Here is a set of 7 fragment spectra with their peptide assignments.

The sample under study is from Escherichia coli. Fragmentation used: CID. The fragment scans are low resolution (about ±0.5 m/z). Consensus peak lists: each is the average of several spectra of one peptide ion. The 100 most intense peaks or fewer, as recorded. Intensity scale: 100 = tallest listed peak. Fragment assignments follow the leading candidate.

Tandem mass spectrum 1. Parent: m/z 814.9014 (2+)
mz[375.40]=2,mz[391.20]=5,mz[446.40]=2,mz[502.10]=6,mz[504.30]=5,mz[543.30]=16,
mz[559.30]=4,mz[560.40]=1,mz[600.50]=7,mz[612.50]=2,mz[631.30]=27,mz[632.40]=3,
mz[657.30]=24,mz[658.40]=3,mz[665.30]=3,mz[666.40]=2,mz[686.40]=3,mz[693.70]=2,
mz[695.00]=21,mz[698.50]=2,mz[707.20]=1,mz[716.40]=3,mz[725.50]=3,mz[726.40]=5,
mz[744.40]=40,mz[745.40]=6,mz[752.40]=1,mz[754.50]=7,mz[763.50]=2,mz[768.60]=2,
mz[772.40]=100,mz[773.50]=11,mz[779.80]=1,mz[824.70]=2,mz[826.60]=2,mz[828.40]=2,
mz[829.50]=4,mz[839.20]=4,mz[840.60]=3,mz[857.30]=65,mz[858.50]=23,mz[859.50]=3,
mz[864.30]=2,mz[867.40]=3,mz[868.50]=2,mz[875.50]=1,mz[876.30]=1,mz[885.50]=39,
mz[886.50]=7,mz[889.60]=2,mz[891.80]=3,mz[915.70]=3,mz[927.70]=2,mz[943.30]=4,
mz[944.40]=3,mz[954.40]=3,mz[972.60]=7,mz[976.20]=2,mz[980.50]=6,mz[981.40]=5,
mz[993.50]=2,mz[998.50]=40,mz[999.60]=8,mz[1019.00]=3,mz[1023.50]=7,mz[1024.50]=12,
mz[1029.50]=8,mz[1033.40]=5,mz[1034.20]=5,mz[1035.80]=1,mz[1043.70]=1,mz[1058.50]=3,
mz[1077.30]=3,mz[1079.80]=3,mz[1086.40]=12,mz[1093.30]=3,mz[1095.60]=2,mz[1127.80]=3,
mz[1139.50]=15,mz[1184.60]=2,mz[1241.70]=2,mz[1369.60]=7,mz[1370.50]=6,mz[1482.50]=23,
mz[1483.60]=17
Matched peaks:
y3+: 446.40
b5+: 502.10
y4+: 543.30
y5+: 600.50
b6+: 631.30
b6+ 13C: 632.40
y6+: 657.30
y6+ 13C: 658.40
y13++: 695.00
b7-H2O+: 726.40
b7+: 744.40
b7+ 13C: 745.40
y7-H2O+: 754.50
y7+: 772.40
y7+ 13C: 773.50
b8+: 857.30
y8-H2O+: 867.40
y8+: 885.50
y8+ 13C: 886.50
b9-H2O+: 954.40
b9+: 972.60
y9-H2O+: 980.50
y9-H2O+ 13C: 981.40
y9+: 998.50
y9+ 13C: 999.60
b10+: 1029.50
a11+: 1058.50
b11+: 1086.40
y11+: 1184.60
y12+: 1241.70
b13+: 1369.60
b13+ 13C: 1370.50
b14+: 1482.50
b14+ 13C: 1483.60
Assignment: E[Glu->pyro-Glu]EFGGELIDGGPWLK [near certain, 99%]
Organism: Escherichia coli

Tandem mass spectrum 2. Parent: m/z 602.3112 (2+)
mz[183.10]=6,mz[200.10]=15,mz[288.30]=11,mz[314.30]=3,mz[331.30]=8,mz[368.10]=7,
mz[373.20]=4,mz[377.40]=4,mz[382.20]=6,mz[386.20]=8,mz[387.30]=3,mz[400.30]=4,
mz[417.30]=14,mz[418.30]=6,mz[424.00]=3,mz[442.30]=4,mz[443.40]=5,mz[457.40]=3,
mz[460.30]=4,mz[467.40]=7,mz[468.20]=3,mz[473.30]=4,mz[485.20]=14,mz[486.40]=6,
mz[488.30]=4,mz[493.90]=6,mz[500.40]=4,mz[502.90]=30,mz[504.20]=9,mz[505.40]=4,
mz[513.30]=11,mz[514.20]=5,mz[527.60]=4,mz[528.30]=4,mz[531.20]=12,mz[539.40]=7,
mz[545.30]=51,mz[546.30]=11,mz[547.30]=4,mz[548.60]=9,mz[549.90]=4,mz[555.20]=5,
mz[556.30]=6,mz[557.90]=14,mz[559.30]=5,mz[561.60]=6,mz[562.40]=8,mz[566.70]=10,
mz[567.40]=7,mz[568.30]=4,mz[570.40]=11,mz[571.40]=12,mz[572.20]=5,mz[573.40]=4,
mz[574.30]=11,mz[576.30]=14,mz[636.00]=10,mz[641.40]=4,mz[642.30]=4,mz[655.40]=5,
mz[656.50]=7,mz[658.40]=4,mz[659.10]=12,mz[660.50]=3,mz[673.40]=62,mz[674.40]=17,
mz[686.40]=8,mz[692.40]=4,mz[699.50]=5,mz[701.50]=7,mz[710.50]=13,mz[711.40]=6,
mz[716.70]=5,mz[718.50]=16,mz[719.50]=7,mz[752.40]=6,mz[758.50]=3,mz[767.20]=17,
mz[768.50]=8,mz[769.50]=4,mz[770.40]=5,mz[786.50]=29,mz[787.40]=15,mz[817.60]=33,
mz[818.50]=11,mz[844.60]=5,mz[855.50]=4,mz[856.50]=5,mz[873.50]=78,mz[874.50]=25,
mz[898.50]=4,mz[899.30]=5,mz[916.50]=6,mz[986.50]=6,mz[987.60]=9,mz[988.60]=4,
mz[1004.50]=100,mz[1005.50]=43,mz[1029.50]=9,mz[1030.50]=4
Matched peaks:
b2-NH3+: 183.10
b2+: 200.10
y2+: 288.30
b3+: 331.30
y3+: 417.30
y8++: 502.90
b5-H2O+: 513.30
y4-NH3+: 528.30
b5+: 531.20
y4+: 545.30
y4+ 13C: 546.30
y9-H2O++: 557.90
b6-H2O+: 641.40
y5-H2O+: 655.40
y5+: 673.40
y5+ 13C: 674.40
y6-H2O+: 768.50
b7-NH3+: 770.40
y6+: 786.50
b7+: 787.40
y7-H2O+: 855.50
y7-NH3+: 856.50
y7+: 873.50
y7+ 13C: 874.50
b8-H2O+: 898.50
b8+: 916.50
y8-H2O+: 986.50
y8+: 1004.50
y8+ 13C: 1005.50
b9+: 1029.50
b9+ 13C: 1030.50
Assignment: AQMSLQQELR [near certain, 99%]
Organism: Escherichia coli

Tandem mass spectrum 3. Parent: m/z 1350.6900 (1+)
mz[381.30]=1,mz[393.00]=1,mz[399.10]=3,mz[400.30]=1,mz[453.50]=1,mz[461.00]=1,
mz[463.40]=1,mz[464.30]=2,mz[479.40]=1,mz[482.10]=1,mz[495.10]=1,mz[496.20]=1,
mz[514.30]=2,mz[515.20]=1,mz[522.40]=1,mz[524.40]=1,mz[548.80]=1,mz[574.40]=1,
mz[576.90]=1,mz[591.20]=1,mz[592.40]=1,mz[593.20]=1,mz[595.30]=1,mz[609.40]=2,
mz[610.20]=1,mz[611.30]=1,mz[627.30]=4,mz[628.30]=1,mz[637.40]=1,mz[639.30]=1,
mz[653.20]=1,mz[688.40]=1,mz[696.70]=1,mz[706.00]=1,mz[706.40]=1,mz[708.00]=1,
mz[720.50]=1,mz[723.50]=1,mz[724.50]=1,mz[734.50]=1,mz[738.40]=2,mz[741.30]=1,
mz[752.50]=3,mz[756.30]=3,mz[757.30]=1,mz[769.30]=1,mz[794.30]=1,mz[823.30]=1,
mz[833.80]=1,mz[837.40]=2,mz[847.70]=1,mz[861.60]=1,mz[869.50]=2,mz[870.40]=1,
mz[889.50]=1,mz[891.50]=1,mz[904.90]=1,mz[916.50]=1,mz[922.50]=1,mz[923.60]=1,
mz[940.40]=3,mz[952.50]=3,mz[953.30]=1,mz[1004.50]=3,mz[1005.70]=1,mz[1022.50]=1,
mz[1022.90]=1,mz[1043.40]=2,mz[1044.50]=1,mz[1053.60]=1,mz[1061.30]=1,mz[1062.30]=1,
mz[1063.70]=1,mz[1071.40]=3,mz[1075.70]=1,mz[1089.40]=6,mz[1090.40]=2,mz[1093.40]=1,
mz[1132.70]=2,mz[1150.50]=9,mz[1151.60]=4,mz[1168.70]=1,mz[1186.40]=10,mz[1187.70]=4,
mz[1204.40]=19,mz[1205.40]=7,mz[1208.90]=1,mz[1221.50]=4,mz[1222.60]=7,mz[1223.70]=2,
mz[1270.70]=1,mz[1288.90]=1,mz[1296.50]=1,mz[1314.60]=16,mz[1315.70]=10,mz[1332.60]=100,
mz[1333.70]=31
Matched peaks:
y6+: 756.30
y6+ 13C: 757.30
y8+: 940.40
b10-H2O+: 1071.40
y10+: 1150.50
y10+ 13C: 1151.60
b11-H2O+: 1186.40
b11+: 1204.40
b11+ 13C: 1205.40
y11+: 1221.50
precursor-H2O+: 1332.60
Assignment: EAPLAIELDHDK [near certain, 99%]
Organism: Escherichia coli

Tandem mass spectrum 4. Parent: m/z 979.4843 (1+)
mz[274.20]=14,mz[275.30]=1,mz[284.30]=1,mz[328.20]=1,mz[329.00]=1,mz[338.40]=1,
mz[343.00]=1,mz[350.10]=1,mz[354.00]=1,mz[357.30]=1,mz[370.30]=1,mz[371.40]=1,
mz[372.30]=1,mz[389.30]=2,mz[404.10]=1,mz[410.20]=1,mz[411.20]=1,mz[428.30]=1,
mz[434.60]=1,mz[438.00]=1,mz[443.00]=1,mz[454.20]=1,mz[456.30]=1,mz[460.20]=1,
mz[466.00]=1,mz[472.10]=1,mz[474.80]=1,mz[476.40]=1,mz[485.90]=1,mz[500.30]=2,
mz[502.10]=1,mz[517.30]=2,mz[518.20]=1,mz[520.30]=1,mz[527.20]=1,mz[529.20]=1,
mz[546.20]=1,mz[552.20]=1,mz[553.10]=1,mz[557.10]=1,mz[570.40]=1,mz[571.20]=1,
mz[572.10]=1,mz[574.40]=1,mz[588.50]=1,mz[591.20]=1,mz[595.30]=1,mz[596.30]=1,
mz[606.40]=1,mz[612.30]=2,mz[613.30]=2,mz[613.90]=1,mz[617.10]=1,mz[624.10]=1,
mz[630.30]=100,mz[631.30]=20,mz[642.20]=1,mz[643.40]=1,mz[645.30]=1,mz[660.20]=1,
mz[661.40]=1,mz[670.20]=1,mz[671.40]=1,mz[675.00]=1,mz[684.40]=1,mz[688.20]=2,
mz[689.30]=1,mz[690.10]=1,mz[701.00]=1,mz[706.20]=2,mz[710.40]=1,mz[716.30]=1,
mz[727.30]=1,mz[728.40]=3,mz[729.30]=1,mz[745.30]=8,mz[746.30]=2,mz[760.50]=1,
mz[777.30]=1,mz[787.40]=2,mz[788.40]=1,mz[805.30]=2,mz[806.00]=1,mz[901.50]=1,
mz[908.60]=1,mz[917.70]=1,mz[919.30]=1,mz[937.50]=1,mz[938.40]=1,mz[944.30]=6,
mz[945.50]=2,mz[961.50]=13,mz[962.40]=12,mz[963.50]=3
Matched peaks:
y2+: 274.20
y5+: 517.30
y5+ 13C: 518.20
y6+: 630.30
y6+ 13C: 631.30
y7+: 745.30
y7+ 13C: 746.30
b8+: 805.30
precursor-H2O+: 961.50
Assignment: AYDLGADVR [near certain, 99%]
Organism: Escherichia coli

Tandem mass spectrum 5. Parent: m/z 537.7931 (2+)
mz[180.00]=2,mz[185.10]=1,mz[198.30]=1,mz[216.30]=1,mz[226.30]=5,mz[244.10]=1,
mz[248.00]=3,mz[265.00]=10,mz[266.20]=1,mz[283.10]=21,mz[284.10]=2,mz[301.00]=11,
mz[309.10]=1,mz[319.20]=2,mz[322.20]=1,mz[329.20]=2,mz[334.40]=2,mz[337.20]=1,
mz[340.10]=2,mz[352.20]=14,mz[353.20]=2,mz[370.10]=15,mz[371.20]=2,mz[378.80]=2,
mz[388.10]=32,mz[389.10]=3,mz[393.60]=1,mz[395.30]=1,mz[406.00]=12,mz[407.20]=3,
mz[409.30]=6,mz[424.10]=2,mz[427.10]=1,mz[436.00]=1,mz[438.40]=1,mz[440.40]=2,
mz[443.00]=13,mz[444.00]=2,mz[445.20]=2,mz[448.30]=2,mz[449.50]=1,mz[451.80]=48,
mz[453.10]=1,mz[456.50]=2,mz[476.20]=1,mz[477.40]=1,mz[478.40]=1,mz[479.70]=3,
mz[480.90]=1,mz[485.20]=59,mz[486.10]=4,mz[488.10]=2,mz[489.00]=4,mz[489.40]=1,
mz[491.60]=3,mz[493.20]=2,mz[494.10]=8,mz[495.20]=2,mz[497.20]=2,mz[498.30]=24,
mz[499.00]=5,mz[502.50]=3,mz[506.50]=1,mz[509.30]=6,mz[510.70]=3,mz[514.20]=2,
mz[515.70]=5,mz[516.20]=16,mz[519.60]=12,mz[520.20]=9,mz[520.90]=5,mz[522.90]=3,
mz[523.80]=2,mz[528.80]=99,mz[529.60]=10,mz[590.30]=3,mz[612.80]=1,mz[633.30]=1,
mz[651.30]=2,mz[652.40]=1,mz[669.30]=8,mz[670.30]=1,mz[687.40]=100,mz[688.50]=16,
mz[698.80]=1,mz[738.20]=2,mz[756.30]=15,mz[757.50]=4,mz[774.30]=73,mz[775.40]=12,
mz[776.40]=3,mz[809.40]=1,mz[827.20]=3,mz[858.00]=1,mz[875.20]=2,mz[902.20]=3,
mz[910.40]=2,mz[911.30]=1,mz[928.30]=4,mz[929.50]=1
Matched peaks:
y2+: 248.00
b3-H2O+: 283.10
b3+: 301.00
b4-H2O+: 370.10
b4+: 388.10
y4+: 406.00
y9++: 451.80
b5+: 485.20
b5+ 13C: 486.10
y10++: 509.30
precursor-H2O++: 528.80
y6+: 590.30
b7-H2O+: 651.30
b7-H2O+ 13C: 652.40
b7+: 669.30
b7+ 13C: 670.30
y7+: 687.40
y7+ 13C: 688.50
b8-H2O+: 738.20
b8+: 756.30
y8+: 774.30
y8+ 13C: 775.40
b10+: 928.30
Assignment: GDKSPAISATK [near certain, 99%]
Organism: Escherichia coli

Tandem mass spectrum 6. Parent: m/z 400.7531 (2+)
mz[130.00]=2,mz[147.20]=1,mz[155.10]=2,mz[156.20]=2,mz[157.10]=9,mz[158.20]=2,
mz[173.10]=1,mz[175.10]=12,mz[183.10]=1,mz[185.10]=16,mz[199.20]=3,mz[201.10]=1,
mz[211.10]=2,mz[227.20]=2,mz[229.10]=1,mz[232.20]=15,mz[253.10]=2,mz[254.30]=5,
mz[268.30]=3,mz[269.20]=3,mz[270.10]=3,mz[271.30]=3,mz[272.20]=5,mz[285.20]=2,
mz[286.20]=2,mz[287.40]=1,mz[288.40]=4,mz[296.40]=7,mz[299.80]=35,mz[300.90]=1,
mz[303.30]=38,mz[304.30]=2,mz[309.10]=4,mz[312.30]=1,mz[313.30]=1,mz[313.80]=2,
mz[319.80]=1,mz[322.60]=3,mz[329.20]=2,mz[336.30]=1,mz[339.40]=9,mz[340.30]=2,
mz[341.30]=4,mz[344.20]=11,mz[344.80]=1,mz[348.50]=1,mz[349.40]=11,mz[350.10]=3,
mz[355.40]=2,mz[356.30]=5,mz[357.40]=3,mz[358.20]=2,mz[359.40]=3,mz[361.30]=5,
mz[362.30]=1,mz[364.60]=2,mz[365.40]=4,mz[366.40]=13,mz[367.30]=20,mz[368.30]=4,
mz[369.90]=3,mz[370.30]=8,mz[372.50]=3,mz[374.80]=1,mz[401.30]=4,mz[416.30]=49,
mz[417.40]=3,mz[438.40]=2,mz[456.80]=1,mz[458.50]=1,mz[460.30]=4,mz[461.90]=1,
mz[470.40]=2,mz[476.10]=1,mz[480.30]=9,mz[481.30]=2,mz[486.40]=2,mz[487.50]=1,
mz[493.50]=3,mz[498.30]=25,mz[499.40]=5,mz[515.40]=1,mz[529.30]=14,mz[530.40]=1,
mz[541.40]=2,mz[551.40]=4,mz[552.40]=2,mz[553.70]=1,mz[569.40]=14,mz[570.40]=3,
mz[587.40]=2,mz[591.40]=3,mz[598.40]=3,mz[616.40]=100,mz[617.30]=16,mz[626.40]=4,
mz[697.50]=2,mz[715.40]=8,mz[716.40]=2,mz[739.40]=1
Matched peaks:
y1-H2O+ or a2+: 157.10
y1+: 175.10
b2+: 185.10
y2+: 232.20
b3+: 272.20
y6-H2O++: 299.80
y3+: 303.30
b4-H2O+: 367.30
b4-H2O+ 13C: 368.30
y4+: 416.30
y4+ 13C: 417.40
a5+: 470.40
b5-H2O+: 480.30
b5-H2O+ 13C: 481.30
b5+: 498.30
b5+ 13C: 499.40
y5+: 529.30
y5+ 13C: 530.40
a6+: 541.40
b6-H2O+: 551.40
b6-H2O+ 13C: 552.40
b6+: 569.40
b6+ 13C: 570.40
y6+: 616.40
y6+ 13C: 617.30
b7+: 626.40
Assignment: ALSLLAGR [near certain, 99%]
Organism: Escherichia coli

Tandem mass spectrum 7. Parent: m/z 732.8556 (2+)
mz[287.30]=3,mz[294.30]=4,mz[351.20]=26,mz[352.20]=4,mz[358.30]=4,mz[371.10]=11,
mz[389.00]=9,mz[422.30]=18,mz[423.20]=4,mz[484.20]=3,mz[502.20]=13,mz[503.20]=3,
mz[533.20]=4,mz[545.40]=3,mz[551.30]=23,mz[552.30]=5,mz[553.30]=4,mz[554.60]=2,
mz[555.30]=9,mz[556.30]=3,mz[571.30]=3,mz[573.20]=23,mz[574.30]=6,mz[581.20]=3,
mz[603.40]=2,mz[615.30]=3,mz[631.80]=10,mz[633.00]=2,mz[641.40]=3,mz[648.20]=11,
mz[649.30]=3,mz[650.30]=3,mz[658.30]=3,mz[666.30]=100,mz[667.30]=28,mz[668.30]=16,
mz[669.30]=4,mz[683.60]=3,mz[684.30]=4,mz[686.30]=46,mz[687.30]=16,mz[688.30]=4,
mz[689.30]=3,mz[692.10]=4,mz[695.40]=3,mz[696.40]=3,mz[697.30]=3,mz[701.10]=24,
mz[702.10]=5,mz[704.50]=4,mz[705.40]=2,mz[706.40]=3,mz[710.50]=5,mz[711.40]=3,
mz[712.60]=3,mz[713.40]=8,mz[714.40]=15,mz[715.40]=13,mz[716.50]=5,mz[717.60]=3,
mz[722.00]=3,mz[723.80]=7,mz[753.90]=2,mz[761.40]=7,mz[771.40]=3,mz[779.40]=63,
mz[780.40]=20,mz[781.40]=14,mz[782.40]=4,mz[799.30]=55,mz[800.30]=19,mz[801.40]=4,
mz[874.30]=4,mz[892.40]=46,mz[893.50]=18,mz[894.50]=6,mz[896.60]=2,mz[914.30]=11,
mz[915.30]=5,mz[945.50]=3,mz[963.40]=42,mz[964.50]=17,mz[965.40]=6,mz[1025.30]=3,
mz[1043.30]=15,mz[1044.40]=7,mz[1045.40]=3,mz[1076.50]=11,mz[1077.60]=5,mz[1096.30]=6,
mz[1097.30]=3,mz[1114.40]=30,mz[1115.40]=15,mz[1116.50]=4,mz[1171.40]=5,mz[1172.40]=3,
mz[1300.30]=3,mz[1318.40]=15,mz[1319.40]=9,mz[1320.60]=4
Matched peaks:
y2+: 294.30
y3+: 351.20
y3+ 13C: 352.20
b3-H2O+: 371.10
b3+: 389.00
y4+: 422.30
y4+ 13C: 423.20
b4-H2O+: 484.20
b4+: 502.20
b4+ 13C: 503.20
y5-H2O+: 533.20
y5+: 551.30
y5+ 13C: 552.30
b5-H2O+: 555.30
b5-H2O+ 13C: 556.30
b5+: 573.20
b5+ 13C: 574.30
y11++: 631.80
y6-H2O+: 648.20
y6+: 666.30
y6+ 13C: 667.30
b6+: 686.30
b6+ 13C: 687.30
y7-H2O+: 761.40
y7+: 779.40
y7+ 13C: 780.40
b7+: 799.30
b7+ 13C: 800.30
y8-H2O+: 874.30
y8+: 892.40
y8+ 13C: 893.50
b8+: 914.30
b8+ 13C: 915.30
y9-H2O+: 945.50
y9+: 963.40
y9+ 13C: 964.50
b9+: 1043.30
b9+ 13C: 1044.40
y10+: 1076.50
y10+ 13C: 1077.60
b10+: 1114.40
b10+ 13C: 1115.40
b11+: 1171.40
b11+ 13C: 1172.40
b12+: 1318.40
b12+ 13C: 1319.40
Assignment: DSWLALLDEAGM[Oxidation]K [near certain, 99%]
Organism: Escherichia coli